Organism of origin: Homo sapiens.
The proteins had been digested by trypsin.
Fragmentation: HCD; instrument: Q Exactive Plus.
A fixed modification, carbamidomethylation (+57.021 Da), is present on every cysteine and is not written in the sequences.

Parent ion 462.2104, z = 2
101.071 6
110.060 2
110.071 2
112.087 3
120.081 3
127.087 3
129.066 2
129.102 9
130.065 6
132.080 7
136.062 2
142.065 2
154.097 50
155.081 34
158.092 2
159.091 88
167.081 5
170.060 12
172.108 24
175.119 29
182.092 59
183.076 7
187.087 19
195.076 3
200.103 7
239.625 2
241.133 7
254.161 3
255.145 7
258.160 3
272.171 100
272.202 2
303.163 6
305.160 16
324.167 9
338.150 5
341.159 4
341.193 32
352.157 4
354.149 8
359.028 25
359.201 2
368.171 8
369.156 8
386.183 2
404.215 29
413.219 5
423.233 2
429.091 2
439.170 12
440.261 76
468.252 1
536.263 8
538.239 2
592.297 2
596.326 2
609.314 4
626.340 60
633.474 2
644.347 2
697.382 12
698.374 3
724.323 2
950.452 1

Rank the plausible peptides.
QAWVS(ph)PR
Assignment confidence: 0.99

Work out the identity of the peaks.
a1 101.07, R-NH3 immonium 112.09, y1-NH3 158.09, W immonium 159.09, a2 172.11, y1 175.12, b2-H2O 182.09, b2-NH3 183.08, b2 200.10, y2-H2O 254.16, y2-NH3 255.15, y2 272.17, y3-H3PO4 341.19, y5-NH3^2+ 354.15, b3-H2O 368.17, b3-NH3 369.16, b3 386.18, p-H3PO4^2+ 413.22, y3 439.17, y4-H3PO4 440.26, y4 538.24, y5-H3PO4 626.34, y6-H3PO4 697.38, y5 724.32

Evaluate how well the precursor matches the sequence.
Theoretical m/z 462.2104; mass error 0.0 ppm.